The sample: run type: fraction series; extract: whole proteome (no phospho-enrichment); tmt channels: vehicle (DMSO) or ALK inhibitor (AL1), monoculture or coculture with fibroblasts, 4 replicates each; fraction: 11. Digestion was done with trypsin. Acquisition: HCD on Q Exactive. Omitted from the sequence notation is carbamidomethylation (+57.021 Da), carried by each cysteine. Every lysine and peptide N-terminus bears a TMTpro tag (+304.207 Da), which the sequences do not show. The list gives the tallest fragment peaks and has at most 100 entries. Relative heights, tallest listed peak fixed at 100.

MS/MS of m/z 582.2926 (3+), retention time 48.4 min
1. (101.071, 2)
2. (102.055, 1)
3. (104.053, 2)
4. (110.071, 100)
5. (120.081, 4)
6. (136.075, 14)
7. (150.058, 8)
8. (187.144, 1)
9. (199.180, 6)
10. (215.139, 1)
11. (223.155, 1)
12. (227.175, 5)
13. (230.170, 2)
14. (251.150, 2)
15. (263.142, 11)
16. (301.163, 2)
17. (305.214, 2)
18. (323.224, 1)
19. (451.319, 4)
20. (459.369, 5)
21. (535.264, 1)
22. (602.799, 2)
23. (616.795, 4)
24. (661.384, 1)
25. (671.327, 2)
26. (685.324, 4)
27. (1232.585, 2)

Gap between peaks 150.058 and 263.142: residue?
Gap 113.084: leucine or isoleucine (L/I), residue mass 113.084.

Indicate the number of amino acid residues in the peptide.
11 amino acid residues.

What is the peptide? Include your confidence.
YERDSNYHLLM, near certain

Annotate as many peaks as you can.
110.071 (Imm-H), 136.075 (Imm-Y), 263.142 (y2), 150.058 (y1), 199.180 (internal LL-28), 227.175 (internal LL), 685.324 (b8(2+)), 616.795 (b7(2+)), 104.053 (Imm-M), 1232.585 (b7), 305.214 (whole tag), 251.150 (internal HL), 535.264 (b6(2+)), 102.055 (Imm-E), 223.155 (internal HL-28)

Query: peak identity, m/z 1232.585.
The m/z 1232.585 peak is b7, meaning the first 7 residues (YERDSNY), charge 1+.

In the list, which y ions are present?
y1 and y2.